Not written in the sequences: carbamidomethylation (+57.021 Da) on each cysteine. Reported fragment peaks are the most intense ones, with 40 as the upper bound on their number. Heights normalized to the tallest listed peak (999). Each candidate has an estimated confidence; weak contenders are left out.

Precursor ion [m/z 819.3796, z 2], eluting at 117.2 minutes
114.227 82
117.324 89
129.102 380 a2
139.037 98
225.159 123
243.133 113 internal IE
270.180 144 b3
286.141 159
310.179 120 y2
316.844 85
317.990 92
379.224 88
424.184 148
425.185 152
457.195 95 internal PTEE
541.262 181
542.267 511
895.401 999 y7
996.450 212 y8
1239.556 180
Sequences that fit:
* GVIENETPTEEEYK - 0.90
Modified residues: none; Error: -1.3 ppm; Intensity explained: 51%; Bond coverage: 4 of 13; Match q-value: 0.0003; Source protein: Methyltransferase domain-containing protein (TRIADDRAFT_61334, B3SAP7); Measured neutral mass: 1636.745 Da

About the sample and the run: The sample was obtained from Trichoplax sp. H2. The sample: material: whole animals. Digestion of the proteins employed trypsin. Spectra were acquired by HCD fragmentation; the instrument was Q Exactive.